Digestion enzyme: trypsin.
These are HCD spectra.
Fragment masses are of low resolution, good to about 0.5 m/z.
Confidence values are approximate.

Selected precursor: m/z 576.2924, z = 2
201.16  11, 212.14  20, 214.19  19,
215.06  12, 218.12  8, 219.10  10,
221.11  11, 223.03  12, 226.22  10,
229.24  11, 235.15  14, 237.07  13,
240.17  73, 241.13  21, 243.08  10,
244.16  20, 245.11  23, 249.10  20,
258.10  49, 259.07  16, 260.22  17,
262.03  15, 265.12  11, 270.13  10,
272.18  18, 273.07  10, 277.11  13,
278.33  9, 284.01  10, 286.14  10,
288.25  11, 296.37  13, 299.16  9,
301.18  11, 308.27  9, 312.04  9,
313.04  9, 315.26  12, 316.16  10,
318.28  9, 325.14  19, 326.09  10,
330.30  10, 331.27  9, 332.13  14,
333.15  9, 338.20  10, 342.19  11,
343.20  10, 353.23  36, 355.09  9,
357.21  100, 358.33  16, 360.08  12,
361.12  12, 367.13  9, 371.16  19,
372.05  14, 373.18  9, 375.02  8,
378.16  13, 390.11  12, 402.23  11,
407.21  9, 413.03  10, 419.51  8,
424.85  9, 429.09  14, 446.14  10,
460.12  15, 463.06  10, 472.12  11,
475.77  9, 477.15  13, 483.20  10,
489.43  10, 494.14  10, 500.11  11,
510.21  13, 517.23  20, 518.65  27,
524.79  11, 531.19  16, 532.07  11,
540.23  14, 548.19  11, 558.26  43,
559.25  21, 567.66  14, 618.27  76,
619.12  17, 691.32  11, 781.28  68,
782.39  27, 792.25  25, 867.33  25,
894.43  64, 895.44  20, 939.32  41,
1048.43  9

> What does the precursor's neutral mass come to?
1150.570 Da = 2 × (m/z − 1.00728).

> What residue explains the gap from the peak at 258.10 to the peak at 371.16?
That is a gap of 113.06, so it matches leucine or isoleucine (L/I) (residue mass 113.08).

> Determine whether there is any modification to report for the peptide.
Yes. Mods: carbamidomethylation on C6.

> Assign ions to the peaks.
260.22	y2
357.21	y3
517.23	y4
618.27	y5
781.28	y6
894.43	y7
258.10	b2
371.16	b3
243.08	y2-NH3
240.17	b2-H2O
353.23	b3-H2O
358.33	y3 M+1
619.12	y5 M+1
782.39	y6 M+1
895.44	y7 M+1

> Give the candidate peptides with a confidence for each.
EQLYTC(+57.02)PLK [very high]

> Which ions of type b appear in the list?
b2 and b3.

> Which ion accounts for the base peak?
At m/z 357.21: y3, corresponding to the last 3 residues (PLK), charge 1+.

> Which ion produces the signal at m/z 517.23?
m/z 517.23 is due to y4, that is, the last 4 residues (CPLK), charge 1+.